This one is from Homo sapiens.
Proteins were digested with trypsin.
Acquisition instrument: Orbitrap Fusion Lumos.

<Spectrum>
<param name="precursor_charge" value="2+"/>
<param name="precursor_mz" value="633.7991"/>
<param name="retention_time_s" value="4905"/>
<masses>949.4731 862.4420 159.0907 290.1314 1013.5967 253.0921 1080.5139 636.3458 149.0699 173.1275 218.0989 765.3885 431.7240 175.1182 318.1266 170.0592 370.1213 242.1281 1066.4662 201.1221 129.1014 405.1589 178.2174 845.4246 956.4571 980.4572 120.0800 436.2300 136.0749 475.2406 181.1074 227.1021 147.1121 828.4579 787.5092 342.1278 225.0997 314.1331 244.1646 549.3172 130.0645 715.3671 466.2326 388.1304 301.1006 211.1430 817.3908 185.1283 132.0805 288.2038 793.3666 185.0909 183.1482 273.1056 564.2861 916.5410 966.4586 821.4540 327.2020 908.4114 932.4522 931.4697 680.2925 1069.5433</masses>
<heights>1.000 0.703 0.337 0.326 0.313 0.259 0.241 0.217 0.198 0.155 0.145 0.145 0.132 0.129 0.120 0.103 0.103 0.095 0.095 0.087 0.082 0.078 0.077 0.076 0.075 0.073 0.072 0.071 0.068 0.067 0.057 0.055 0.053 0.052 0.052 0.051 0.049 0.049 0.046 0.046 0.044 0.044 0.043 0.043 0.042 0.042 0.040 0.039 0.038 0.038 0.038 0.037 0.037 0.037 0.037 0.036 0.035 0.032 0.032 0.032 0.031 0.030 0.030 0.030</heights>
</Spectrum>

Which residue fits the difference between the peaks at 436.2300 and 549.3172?
The gap is 113.0872, which matches leucine or isoleucine (L/I), residue mass 113.0841.

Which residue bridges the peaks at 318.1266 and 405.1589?
The gap equals 87.0323 and corresponds to serine (S), which has a residue mass of 87.0320.

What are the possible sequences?
WMSPESINFR, almost certain

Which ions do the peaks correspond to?
mz,ion
175.1182,y1
436.2300,y3
549.3172,y4
636.3458,y5
765.3885,y6
862.4420,y7
431.7240,y7++
949.4731,y8
475.2406,y8++
1080.5139,y9
318.1266,b2
405.1589,b3
931.4697,y8-H2O
932.4522,y8-NH3
466.2326,y8-H2O++
290.1314,a2
173.1275,int SI-CO
185.0909,int SP
201.1221,int SI
227.1021,int PE
314.1331,int SPE
120.0800,immonium F
159.0907,immonium W

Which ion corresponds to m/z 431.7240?
The annotation at m/z 431.7240 is y7++, which stands for the last 7 residues (PESINFR), charge 2+.

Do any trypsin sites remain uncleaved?
No.

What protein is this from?
Protein-tyrosine kinase 2-beta (PTK2B, Q14289), residues 591 to 600.

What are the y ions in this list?
y1, y3, y4, y5, y6, y7, y8 and y9.